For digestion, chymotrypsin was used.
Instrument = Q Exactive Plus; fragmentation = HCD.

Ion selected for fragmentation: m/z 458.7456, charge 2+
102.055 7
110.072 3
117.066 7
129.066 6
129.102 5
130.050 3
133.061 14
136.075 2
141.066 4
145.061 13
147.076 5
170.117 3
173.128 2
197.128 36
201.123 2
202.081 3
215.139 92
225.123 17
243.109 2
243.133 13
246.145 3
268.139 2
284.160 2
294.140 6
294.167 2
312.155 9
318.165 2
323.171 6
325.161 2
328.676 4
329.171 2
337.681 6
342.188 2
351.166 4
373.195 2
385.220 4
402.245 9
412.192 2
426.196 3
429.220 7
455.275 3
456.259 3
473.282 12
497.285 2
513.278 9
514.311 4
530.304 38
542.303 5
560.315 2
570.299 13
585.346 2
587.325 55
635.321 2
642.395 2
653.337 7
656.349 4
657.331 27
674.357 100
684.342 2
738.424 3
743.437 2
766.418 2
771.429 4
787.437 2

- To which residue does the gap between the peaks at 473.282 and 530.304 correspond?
  The peaks are 57.022 apart, matching glycine (G) with residue mass 57.021.

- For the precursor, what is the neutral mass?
  The value is 915.477 Da, the product of (m/z − 1.00728) and 2.

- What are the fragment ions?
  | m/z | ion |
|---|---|
| 102.055 | a1 |
| 117.066 | SG-CO internal |
| 129.066 | GA internal |
| 133.061 | y1 |
| 145.061 | SG internal |
| 173.128 | LS-CO internal |
| 201.123 | LS internal |
| 202.081 | SGG internal |
| 215.139 | a2 |
| 225.123 | b2-H2O |
| 243.133 | b2 |
| 246.145 | y2 |
| 294.167 | y6²⁺ |
| 312.155 | b3-H2O |
| 328.676 | y7-H2O²⁺ |
| 329.171 | y7-NH3²⁺ |
| 337.681 | y7²⁺ |
| 342.188 | GGAR internal |
| 385.220 | y3-NH3 |
| 402.245 | y3 |
| 426.196 | b5-H2O |
| 455.275 | y4-H2O |
| 456.259 | y4-NH3 |
| 473.282 | y4 |
| 513.278 | y5-NH3 |
| 530.304 | y5 |
| 570.299 | y6-NH3 |
| 587.325 | y6 |
| 653.337 | b7-H2O |
| 656.349 | y7-H2O |
| 657.331 | y7-NH3 |
| 674.357 | y7 |
| 766.418 | b8-H2O |
| 787.437 | y8 |

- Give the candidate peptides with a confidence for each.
  ELSGGARIN - very high

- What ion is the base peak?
  m/z 674.357 is labelled y7, which refers to the last 7 residues (SGGARIN), charge 1+.